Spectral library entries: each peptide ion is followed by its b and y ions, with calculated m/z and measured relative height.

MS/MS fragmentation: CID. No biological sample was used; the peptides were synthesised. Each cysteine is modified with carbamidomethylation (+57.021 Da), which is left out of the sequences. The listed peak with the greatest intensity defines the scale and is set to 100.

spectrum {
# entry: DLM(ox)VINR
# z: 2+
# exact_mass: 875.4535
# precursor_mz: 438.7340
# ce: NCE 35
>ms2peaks
{175.119, 8%} [y1]
{229.118, 21%} [b2]
{289.162, 36%} [y2]
{324.679, 70%} [y5^2]
{376.154, 43%} [b3]
{381.221, 13%} [y6^2]
{402.246, 79%} [y3]
{475.222, 34%} [b4]
{501.314, 100%} [y4]
{588.306, 17%} [b5]
{648.350, 91%} [y5]
{702.349, 4%} [b6]
}

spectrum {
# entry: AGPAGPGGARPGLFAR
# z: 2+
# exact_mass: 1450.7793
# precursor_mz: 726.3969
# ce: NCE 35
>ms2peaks
{226.119, 7%} [b3]
{246.156, 4%} [y2]
{297.156, 4%} [b4]
{354.177, 11%} [b5]
{393.224, 9%} [y3]
{396.709, 3%} [b10^2]
{444.264, 1%} [y8^2]
{445.236, 1%} [b11^2]
{451.230, 3%} [b6]
{472.775, 4%} [y9^2]
{473.746, 3%} [b12^2]
{501.286, 2%} [y10^2]
{506.309, 4%} [y4]
{508.251, 3%} [b7]
{530.288, 4%} [b13^2]
{549.812, 24%} [y11^2]
{563.330, 3%} [y5]
{565.273, 3%} [b8]
{578.323, 22%} [y12^2]
{603.823, 9%} [b14^2]
{613.841, 8%} [y13^2]
{636.310, 5%} [b9]
{639.341, 5%} [b15^2]
{660.383, 100%} [y6]
{662.368, 34%} [y14^2]
{690.878, 18%} [y15^2]
{792.411, 51%} [b10]
{816.484, 2%} [y7]
{887.521, 4%} [y8]
{944.542, 3%} [y9]
{946.485, 3%} [b12]
{1001.564, 3%} [y10]
{1059.569, 8%} [b13]
{1098.617, 5%} [y11]
{1155.638, 3%} [y12]
{1206.638, 9%} [b14]
{1226.675, 1%} [y13]
{1277.675, 46%} [b15]
}

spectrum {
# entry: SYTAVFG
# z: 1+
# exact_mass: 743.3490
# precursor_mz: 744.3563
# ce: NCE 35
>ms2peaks
{223.108, 2%} [y2]
{322.176, 2%} [y3]
{352.150, 2%} [b3]
{393.213, 2%} [y4]
{423.187, 17%} [b4]
{494.261, 20%} [y5]
{522.256, 100%} [b5]
{669.324, 86%} [b6]
}

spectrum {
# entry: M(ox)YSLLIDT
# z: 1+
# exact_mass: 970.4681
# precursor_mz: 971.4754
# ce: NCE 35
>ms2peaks
{311.106, 9%} [b2]
{348.177, 3%} [y3]
{398.138, 5%} [b3]
{461.261, 2%} [y4]
{511.222, 9%} [b4]
{574.345, 5%} [y5]
{624.306, 75%} [b5]
{661.377, 8%} [y6]
{737.390, 100%} [b6]
{824.440, 4%} [y7]
{852.417, 86%} [b7]
}

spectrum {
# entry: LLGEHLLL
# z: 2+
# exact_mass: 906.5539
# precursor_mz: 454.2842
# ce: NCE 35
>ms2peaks
{132.102, 8%} [y1]
{227.175, 29%} [b2]
{245.186, 6%} [y2]
{284.197, 1%} [b3]
{332.195, 6%} [b6^2]
{341.200, 3%} [y6^2]
{388.737, 77%} [b7^2]
{397.742, 8%} [y7^2]
{413.239, 2%} [b4]
{495.329, 2%} [y4]
{550.298, 11%} [b5]
{624.372, 3%} [y5]
{663.382, 15%} [b6]
{681.393, 100%} [y6]
{776.466, 82%} [b7]
{794.477, 11%} [y7]
}

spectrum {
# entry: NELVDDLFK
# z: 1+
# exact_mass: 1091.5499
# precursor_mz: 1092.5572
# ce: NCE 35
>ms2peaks
{357.177, 43%} [b3]
{407.265, 46%} [y3]
{456.245, 22%} [b4]
{522.292, 100%} [y4]
{571.272, 13%} [b5]
{637.319, 90%} [y5]
{686.299, 42%} [b6]
{736.388, 56%} [y6]
{799.383, 46%} [b7]
{849.472, 99%} [y7]
{946.452, 32%} [b8]
{978.514, 16%} [y8]
}

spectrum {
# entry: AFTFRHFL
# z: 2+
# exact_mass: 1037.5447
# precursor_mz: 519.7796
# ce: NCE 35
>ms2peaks
{219.113, 11%} [b2]
{279.170, 21%} [y2]
{320.160, 6%} [b3]
{360.203, 3%} [y5^2]
{380.698, 16%} [b6^2]
{410.727, 56%} [y6^2]
{416.229, 7%} [y3]
{454.232, 100%} [b7^2]
{467.229, 1%} [b4]
{484.261, 23%} [y7^2]
{572.330, 10%} [y4]
{623.330, 8%} [b5]
{719.399, 20%} [y5]
{760.389, 51%} [b6]
{820.446, 47%} [y6]
{907.457, 5%} [b7]
}